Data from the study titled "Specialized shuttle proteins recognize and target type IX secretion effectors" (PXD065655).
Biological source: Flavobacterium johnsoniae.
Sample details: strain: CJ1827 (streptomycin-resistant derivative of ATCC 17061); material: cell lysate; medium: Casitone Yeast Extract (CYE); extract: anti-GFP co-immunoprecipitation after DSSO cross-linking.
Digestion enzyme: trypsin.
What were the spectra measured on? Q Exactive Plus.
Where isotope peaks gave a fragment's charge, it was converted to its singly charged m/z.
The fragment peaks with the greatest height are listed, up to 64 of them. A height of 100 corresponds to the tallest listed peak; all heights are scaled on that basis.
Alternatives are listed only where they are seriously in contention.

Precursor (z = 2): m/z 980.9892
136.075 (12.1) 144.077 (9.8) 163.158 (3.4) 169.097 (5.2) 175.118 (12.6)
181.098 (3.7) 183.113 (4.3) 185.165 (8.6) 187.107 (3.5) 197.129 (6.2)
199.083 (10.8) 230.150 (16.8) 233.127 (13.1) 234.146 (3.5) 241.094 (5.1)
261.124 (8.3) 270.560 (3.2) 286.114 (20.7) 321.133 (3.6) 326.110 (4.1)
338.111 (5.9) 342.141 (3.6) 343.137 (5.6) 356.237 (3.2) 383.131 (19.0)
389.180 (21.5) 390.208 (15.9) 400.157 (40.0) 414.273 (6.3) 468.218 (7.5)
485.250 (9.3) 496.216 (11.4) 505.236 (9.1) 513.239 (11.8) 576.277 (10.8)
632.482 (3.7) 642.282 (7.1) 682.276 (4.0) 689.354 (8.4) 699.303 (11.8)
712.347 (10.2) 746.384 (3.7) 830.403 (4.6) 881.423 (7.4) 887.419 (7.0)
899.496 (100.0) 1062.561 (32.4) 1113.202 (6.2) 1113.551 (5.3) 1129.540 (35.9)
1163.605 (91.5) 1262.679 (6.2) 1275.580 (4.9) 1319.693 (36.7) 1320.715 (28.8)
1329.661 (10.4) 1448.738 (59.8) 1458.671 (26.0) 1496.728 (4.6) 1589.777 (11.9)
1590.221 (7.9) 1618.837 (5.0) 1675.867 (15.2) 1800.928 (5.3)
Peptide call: (+57.02)-NNGGIEGVTYPILADTNR [55%] or other [45%]
Labelled peaks: y1 175.12, y3 390.21, y4 505.24, y5 576.28, y6 689.35, y8 899.50, y9 1062.56, y10 1163.61, y11 1262.68, y12 1319.69, y13 1448.74, y15 1618.84, y16 1675.87, b2 286.11, b3 343.14, b4 400.16, b5 513.24, b6 642.28, b7 699.30, b3-NH3 326.11, b4-NH3 383.13, b5-NH3 496.22, b7-NH3 682.28, b9-H2O 881.42, a1 144.08, a5 485.25, internal YP-CO 233.13, internal YP 261.12, imm(Y) 136.08